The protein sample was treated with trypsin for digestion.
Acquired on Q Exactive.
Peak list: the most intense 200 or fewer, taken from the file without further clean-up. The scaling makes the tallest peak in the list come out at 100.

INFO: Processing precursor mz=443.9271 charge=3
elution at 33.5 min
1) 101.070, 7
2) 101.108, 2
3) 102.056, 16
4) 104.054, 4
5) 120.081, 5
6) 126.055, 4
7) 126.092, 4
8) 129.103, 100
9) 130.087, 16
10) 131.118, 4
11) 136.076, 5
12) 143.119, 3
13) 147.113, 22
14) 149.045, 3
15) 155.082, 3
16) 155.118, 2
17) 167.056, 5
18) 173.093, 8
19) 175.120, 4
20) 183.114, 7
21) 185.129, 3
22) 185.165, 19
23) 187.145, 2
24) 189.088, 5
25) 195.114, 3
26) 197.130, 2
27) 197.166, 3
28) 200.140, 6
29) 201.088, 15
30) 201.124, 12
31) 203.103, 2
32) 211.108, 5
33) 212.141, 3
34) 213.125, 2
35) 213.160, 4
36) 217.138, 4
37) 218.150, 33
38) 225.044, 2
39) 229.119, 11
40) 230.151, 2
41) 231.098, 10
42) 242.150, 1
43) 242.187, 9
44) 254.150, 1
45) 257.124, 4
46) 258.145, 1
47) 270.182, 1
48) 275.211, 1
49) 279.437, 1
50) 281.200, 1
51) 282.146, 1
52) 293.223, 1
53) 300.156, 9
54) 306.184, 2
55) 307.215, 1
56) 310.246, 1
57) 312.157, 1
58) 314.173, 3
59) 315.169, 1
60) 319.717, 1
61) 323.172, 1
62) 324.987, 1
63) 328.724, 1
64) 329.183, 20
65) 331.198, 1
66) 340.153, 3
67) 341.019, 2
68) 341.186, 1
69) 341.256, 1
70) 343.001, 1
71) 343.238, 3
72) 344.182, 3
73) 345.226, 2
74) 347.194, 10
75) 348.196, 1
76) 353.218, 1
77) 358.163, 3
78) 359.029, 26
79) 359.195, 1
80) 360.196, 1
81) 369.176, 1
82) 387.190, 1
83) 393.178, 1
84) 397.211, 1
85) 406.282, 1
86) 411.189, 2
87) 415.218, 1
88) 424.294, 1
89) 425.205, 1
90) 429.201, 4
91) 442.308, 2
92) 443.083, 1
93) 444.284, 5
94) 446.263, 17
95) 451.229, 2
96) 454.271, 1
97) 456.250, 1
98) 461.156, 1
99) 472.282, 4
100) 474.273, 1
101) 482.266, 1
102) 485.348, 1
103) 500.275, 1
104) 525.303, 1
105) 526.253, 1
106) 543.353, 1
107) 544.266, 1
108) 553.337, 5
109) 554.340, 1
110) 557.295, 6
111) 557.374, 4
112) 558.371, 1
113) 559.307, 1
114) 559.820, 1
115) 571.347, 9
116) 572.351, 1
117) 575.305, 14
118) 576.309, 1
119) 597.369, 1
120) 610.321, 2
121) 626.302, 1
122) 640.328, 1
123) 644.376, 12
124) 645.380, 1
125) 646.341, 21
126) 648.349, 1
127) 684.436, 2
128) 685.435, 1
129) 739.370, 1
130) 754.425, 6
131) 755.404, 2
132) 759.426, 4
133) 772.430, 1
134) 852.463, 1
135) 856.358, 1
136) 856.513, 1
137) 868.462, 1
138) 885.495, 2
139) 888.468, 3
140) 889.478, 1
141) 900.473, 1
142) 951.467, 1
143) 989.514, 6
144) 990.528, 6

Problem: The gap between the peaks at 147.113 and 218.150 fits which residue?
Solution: Observed 71.037, residue mass 71.037, matched to alanine (A).

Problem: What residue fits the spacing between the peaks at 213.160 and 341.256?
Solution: With a residue mass of 128.095, lysine (K) matches the gap of 128.096.

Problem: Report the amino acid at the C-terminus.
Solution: Lysine, symbol K.

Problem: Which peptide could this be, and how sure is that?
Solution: VLKTEIAEVEAK [99%]

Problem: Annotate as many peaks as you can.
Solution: 101.11: Imm-K | 102.06: Imm-E | 129.10: y1-H2O+ | 130.09: y1-NH3+ | 147.11: y1+ | 185.17: a2+ | 200.14: y2-H2O+ | 201.12: y2-NH3+ | 213.16: b2+ | 218.15: y2+ | 282.15: int. AEV-H2O | 300.16: int. AEV | 314.17: int. EIA | 329.18: y3-H2O+ | 340.15: int. EVE-H2O | 341.26: b3+ | 343.24: int. LKT | 344.18: int. TEI | 347.19: y3+ | 348.20: y3+ isotope | 358.16: int. EVE | 359.20: int. KTE | 360.20: int. KTE isotope | 415.22: int. TEIA | 424.29: b4-H2O+ | 429.20: int. AEVE | 442.31: b4+ | 446.26: y4+ | 543.35: a5+ | 553.34: b5-H2O+ | 554.34: b5-H2O+ isotope | 557.30: y5-H2O+ | 559.31: y10++ | 571.35: b5+ | 572.35: b5+ isotope | 575.31: y5+ | 576.31: y5+ isotope | 646.34: y6+ | 684.44: b6+ | 685.44: b6+ isotope | 759.43: y7+ | 888.47: y8+ | 889.48: y8+ isotope | 989.51: y9+

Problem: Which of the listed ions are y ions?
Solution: y1, y2, y3, y4, y5, y6, y7, y8, y9 and y10.

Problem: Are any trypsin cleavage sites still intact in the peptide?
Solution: Number missed: 1, directly after K3.

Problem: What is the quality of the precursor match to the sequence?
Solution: The mass error is +3.3 ppm, as the calculated m/z is 443.9257.

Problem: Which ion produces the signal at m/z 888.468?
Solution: Assignment for m/z 888.468: y8+, i.e. the last 8 residues (EIAEVEAK), charge 1+.